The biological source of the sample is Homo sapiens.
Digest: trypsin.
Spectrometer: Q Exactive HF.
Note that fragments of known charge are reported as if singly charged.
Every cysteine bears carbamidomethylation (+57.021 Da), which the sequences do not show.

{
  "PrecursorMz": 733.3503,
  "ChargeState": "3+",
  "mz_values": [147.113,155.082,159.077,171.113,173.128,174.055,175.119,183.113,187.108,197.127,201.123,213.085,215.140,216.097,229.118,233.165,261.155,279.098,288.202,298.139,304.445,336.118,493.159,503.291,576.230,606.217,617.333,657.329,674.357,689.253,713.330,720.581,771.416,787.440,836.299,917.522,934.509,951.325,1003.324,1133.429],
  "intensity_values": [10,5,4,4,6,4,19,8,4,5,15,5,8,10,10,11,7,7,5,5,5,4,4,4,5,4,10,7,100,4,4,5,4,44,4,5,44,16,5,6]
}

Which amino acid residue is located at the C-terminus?
R (arginine).

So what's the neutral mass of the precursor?
That works out to 2197.029 Da: (m/z − 1.00728) × 3.

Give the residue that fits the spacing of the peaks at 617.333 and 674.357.
The step is 57.024; glycine (G) has residue mass 57.021 and matches it.

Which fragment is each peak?
y1 = 175.119, y2 = 288.202, y4 = 503.291, y5 = 617.333, y6 = 674.357, y7 = 787.440, y8 = 934.509, b2 = 216.097, b5 = 606.217, b7 = 836.299, b8 = 951.325, y6-NH3 = 657.329, b6-H2O = 689.253, b10-H2O = 1133.429, int. LG = 171.113, int. LS-CO = 173.128, int. LS-H2O = 183.113, int. TI-H2O = 197.127, int. LS = 201.123, int. TI = 215.140, int. DL = 229.118, int. M[Oxidation]TED = 493.159

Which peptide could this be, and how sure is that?
SQDQM[Oxidation]TEDLSLFLGNNTIR - 0.99

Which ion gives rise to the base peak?
m/z: 674.357 | Ion: y6 | Description: the last 6 residues (GNNTIR), charge 1+

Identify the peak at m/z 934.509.
mz=934.509; ion=y8; description=the last 8 residues (FLGNNTIR), charge 1+